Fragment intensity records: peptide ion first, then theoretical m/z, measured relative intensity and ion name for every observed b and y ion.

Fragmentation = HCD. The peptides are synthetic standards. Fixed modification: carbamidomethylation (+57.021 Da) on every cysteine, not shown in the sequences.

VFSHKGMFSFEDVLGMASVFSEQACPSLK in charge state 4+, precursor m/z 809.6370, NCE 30
```text
147.113	34 = y1
247.144	13 = b2
260.197	20 = y2
263.135	5 = b7³⁺
347.229	13 = y3
402.208	8 = y7²⁺
444.282	100 = y4
471.235	13 = b4
583.779	8 = y10²⁺
604.312	55 = y5
649.305	10 = b11²⁺
656.352	6 = b6
675.349	60 = y6
706.819	50 = b12²⁺
756.353	29 = b13²⁺
787.392	20 = b7
803.408	41 = y7
812.895	25 = b14²⁺
841.406	58 = b15²⁺
854.399	6 = b23³⁺
906.926	22 = b16²⁺
922.438	8 = y25³⁺
932.451	35 = y8
934.460	17 = b8
942.445	17 = b17²⁺
985.961	18 = b18²⁺
1019.483	48 = y9
1021.492	22 = b9
1166.551	48 = y10
1168.561	13 = b10
```

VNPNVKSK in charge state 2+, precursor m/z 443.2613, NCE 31
```text
147.113	14 = y1
214.119	30 = b2
234.145	3 = y2
311.171	13 = b3
336.706	40 = y6²⁺
362.240	7 = y3
393.727	8 = y7²⁺
425.214	2 = b4
461.308	7 = y4
575.351	8 = y5
672.404	100 = y6
786.447	6 = y7
```

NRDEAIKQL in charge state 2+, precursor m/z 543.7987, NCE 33
```text
132.102	2 = y1
260.160	16 = y2
271.151	2 = b2
386.178	4 = b3
388.255	12 = y3
414.222	2 = b7²⁺
478.251	50 = b8²⁺
501.340	1 = y4
515.221	8 = b4
572.377	1 = y5
586.258	26 = b5
699.342	84 = b6
701.419	1 = y6
816.446	1 = y7
827.437	100 = b7
955.496	1 = b8
```

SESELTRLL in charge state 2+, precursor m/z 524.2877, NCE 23
```text
132.102	7 = y1
217.082	73 = b2
245.186	12 = y2
304.114	8 = b3
401.287	6 = y3
402.198	13 = b7²⁺
416.250	13 = y7²⁺
433.157	11 = b4
458.740	9 = b8²⁺
502.335	37 = y4
546.241	6 = b5
615.419	33 = y5
744.461	16 = y6
803.389	17 = b7
831.493	100 = y7
916.473	10 = b8
```

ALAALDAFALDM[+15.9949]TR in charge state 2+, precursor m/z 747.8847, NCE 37
```text
175.119	17 = y1
185.128	80 = b2
256.166	100 = b3
276.167	8 = y2
327.203	37 = b4
423.202	16 = y3
538.229	11 = y4
651.313	12 = y5
722.350	24 = y6
869.419	20 = y7
940.456	17 = y8
1055.483	21 = y9
1168.567	10 = y10
1239.604	4 = y11
1310.641	3 = y12
```

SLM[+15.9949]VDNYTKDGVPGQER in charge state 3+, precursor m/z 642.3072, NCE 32
```text
175.119	12 = y1
201.123	14 = b2
293.651	34 = y5²⁺
304.162	2 = y2
348.159	8 = b3
432.220	1 = y3
447.227	1 = b4
489.242	10 = y4
493.257	4 = y9²⁺
543.781	2 = y10²⁺
586.294	100 = y5
592.269	1 = b10²⁺
620.779	1 = b11²⁺
625.312	4 = y11²⁺
682.334	10 = y12²⁺
685.363	1 = y6
739.847	12 = y13²⁺
742.384	11 = y7
789.381	27 = y14²⁺
857.411	15 = y8
862.899	30 = y15²⁺
985.506	5 = y9
1068.503	1 = b9
1086.554	6 = y10
1240.551	5 = b11
```

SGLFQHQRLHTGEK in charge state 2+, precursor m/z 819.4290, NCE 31
```text
147.113	23 = y1
258.145	29 = b3
333.177	27 = y3
434.225	58 = y4
571.283	35 = y5
602.820	44 = b10²⁺
670.331	26 = b6
746.376	100 = b13²⁺
968.527	49 = y8
1105.586	59 = y9
1204.633	45 = b10
```

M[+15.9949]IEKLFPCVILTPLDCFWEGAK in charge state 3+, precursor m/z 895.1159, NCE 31
```text
147.113	4 = y1
218.150	1 = y2
261.127	11 = b2
275.171	12 = y3
390.169	8 = b3
404.214	10 = y4
438.238	4 = b7²⁺
518.254	48 = b8²⁺
563.255	1 = y9²⁺
567.788	53 = b9²⁺
590.293	14 = y5
611.782	50 = y10²⁺
624.330	20 = b10²⁺
631.348	10 = b5
662.306	13 = y11²⁺
680.872	3 = b11²⁺
731.396	8 = b12²⁺
737.362	6 = y6
778.417	35 = b6
875.470	4 = b7
897.392	13 = y7
1012.419	19 = y8
1035.500	14 = b8
1125.503	10 = y9
1134.569	31 = b9
1222.556	100 = y10
1247.653	12 = b10
1323.604	32 = y11
1360.737	3 = b11
1436.688	16 = y12
1461.784	3 = b12
1549.772	5 = y13
```

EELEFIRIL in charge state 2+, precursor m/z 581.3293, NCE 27
```text
132.102	6 = y1
245.186	8 = y2
259.092	38 = b2
331.223	1 = y5²⁺
372.177	9 = b3
401.287	41 = y3
452.287	7 = y7²⁺
459.240	3 = b7²⁺
501.219	7 = b4
514.371	44 = y4
515.782	1 = b8²⁺
648.288	3 = b5
661.440	100 = y5
761.372	1 = b6
790.482	69 = y6
903.566	51 = y7
917.473	6 = b7
1030.557	1 = b8
1032.609	2 = y8
```

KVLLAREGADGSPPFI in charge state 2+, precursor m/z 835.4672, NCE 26
```text
228.171	3 = b2
279.170	1 = y2
341.255	3 = b3
376.223	9 = y3
454.339	2 = b4
473.276	100 = y4
525.376	1 = b5
560.308	2 = y5
599.333	8 = b12²⁺
617.329	2 = y6
647.859	18 = b13²⁺
681.477	3 = b6
696.386	15 = b14²⁺
769.920	22 = b15²⁺
810.520	1 = b7
938.578	2 = b9
1053.605	9 = b10
1110.627	3 = b11
1145.559	2 = y11
1197.659	47 = b12
1216.596	4 = y12
1329.680	4 = y13
1442.764	3 = y14
```